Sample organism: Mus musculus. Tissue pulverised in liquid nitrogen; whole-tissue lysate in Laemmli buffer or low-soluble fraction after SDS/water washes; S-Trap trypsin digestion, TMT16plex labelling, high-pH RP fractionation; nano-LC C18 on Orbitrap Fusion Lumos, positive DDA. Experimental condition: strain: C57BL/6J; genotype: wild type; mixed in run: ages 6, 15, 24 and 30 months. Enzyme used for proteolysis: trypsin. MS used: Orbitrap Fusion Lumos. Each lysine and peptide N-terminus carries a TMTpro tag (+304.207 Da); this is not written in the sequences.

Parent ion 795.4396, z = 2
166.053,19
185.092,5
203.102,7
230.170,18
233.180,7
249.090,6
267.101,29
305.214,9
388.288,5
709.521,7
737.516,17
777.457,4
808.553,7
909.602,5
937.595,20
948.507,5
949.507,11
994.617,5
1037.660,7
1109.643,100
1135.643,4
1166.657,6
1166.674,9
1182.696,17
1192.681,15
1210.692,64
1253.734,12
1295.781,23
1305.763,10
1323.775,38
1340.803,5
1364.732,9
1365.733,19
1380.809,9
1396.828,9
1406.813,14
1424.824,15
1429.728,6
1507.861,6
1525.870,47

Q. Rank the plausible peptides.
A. KAEGDTLTM(ox) (0.99)

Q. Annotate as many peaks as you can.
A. y1 (166.053) | y2 (267.101) | b1 (737.516) | b2 (808.553) | b3 (937.595) | b4 (994.617) | b5 (1109.643) | b6 (1210.692) | b7 (1323.775) | b8 (1424.824) | y2-CH4SO (203.102) | y2-H2O (249.090) | b6-H2O (1192.681) | b7-H2O (1305.763) | b8-H2O (1406.813) | a1 (709.521) | a3 (909.602) | a6 (1182.696) | a7 (1295.781) | a8 (1396.828) | whole tag (305.214)

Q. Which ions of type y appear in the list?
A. y1 and y2.